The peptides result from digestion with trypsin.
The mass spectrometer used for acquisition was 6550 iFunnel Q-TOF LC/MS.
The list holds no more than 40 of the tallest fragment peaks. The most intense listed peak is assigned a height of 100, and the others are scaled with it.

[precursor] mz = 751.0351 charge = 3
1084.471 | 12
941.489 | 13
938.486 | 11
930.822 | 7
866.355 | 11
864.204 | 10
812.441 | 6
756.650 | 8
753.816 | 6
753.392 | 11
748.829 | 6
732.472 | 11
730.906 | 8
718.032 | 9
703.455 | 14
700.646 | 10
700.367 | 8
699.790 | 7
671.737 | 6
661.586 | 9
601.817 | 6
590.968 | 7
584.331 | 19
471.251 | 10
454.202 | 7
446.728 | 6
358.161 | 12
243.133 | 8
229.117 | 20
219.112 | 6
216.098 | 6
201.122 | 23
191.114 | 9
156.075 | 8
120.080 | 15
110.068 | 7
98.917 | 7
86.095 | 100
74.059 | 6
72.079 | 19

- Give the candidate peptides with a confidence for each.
  DIEIIDLELIFADLDSC[Carbamidomethyl]EK
Conf.: 99%

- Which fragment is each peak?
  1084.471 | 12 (y9)
941.489 | 13 (b8)
938.486 | 11 (y16-H2O++)
930.822 | 7 (?)
866.355 | 11 (y7)
864.204 | 10 (?)
812.441 | 6 (b7)
756.650 | 8 (?)
753.816 | 6 (?)
753.392 | 11 (?)
748.829 | 6 (?)
732.472 | 11 (?)
730.906 | 8 (?)
718.032 | 9 (?)
703.455 | 14 (?)
700.646 | 10 (?)
700.367 | 8 (?)
699.790 | 7 (?)
671.737 | 6 (?)
661.586 | 9 (?)
601.817 | 6 (?)
590.968 | 7 (?)
584.331 | 19 (b5)
471.251 | 10 (b4)
454.202 | 7 (?)
446.728 | 6 (?)
358.161 | 12 (b3)
243.133 | 8 (internal IE)
229.117 | 20 (b2)
219.112 | 6 (internal FA)
216.098 | 6 (?)
201.122 | 23 (a2)
191.114 | 9 (?)
156.075 | 8 (?)
120.080 | 15 (immonium F)
110.068 | 7 (?)
98.917 | 7 (?)
86.095 | 100 (immonium L/I)
74.059 | 6 (y1++)
72.079 | 19 (?)

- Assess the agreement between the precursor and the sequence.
  The calculated m/z equals 751.0399; accordingly, the error equals -6.3 ppm.